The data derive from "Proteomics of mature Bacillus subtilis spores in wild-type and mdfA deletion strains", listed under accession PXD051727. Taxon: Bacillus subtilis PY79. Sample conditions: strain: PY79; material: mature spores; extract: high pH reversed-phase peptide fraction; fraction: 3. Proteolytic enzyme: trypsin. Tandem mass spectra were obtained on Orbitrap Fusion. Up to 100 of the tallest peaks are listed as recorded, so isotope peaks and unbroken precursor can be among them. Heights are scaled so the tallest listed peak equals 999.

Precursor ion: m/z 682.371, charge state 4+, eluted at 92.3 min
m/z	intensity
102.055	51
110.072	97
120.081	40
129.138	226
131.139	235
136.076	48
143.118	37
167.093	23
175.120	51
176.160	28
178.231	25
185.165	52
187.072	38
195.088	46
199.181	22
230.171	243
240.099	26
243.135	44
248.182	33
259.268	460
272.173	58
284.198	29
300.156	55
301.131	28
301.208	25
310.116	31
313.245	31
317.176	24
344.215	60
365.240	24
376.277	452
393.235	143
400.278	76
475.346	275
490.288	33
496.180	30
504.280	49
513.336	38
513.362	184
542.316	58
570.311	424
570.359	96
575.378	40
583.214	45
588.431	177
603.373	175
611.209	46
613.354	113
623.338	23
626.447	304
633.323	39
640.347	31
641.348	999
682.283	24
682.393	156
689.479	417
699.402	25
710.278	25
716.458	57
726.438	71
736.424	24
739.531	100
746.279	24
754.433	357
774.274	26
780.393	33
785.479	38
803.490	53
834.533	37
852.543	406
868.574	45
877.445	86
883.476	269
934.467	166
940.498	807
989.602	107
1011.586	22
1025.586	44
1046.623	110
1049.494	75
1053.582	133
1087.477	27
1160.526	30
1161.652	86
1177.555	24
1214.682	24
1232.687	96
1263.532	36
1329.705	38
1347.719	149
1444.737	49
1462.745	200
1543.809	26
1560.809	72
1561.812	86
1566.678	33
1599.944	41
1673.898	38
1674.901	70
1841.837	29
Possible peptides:
#1 (tmt)-GGPEAIEGILVDNADGHYTIVK(tmt), 99%
Intensity explained: 63%; Bond coverage: 16 of 21; Protein's organism: Bacillus subtilis
Explained peaks:
641.348 → b5
940.498 → b8
376.277 → y1
570.311 → b4
689.479 → y4
852.543 → y5
754.433 → b6
475.346 → y2
883.476 → b7
230.171 → intact tag
131.139 → reporter ion
129.138 → reporter ion
588.431 → y3
1053.582 → b9
613.354 → a5
1046.623 → y7
989.602 → y6
110.072 → imm. H
1232.687 → y9
1161.652 → y8
726.438 → a6
344.215 → b2
542.316 → a4
300.156 → int. IEG
102.055 → imm. E
1444.737 → y11-NH3
136.076 → imm. Y
195.088 → int. GH
1025.586 → a9
243.135 → int. IE
1329.705 → y10-NH3
187.072 → int. EG
834.533 → y5-H2O
310.116 → int. DGH
284.198 → int. GIL
301.131 → int. HY
1543.809 → y12-NH3
736.424 → b6-H2O
1214.682 → y9-H2O
167.093 → int. GH-CO
623.338 → b5-H2O